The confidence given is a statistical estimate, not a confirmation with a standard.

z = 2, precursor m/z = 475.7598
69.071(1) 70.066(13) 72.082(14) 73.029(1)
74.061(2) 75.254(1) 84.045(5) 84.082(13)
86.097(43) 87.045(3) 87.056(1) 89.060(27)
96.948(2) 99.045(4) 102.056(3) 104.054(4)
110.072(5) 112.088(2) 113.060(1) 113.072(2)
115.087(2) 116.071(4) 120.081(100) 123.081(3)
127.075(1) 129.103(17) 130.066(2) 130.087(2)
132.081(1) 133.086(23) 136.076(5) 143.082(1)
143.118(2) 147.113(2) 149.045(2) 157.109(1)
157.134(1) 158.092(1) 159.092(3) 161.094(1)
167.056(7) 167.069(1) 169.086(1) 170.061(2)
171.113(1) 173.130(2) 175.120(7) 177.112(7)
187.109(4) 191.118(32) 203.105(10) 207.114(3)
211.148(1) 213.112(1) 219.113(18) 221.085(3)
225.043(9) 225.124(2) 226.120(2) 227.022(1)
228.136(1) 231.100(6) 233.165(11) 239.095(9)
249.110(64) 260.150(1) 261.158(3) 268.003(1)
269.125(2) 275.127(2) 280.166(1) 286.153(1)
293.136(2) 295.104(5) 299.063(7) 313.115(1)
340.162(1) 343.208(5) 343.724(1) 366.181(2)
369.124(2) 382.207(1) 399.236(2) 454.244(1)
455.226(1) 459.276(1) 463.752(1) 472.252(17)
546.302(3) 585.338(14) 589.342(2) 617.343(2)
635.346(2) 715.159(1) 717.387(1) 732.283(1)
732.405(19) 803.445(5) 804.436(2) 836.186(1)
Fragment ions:
y1 +P: 116.071
y2 +A: 187.109
y3 +R: 343.208
y4 +E: 472.252
y5 +I: 585.338
y6 +F: 732.405
y7 +A: 803.445
b2 +FA: 219.113
b3 +F: 366.181
y4-H2O: 454.244
y4-NH3: 455.226
a2: 191.118
int(ER): 286.153
int(IER): 399.236
int(FIER): 546.302
immonium P: 70.066
immonium E-H2O: 84.045
immonium L/I: 86.097
immonium E: 102.056
immonium R-NH3: 112.088
immonium F: 120.081
Rank 1: FAFIERAP
Assignment confidence: 99%
Modifications: none | Elemental formula: C46H67N11O11 | Monoisotopic mass: 949.5022 Da | Precursor error: +3.0 ppm | Explained intensity: 46% | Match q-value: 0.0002 | Protein: Tyrosine--tRNA ligase (tyrS, A0A0K2GCB0) | Position in protein: 396-403 | Measured neutral mass: 949.505 Da | Stretches of unproven order: none

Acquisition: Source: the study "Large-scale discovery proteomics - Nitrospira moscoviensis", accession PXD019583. Origin (species): Nitrospira moscoviensis. Sample conditions: strain: M-1; genome: NZ_CP011801.1; material: cells; medium: NOB mineral salts medium with nitrite; setting: membrane bioreactor, steady state; extract: membrane protein fraction (DDM solubilised). Digestion: trypsin. The experiment used Q Exactive as its mass spectrometer.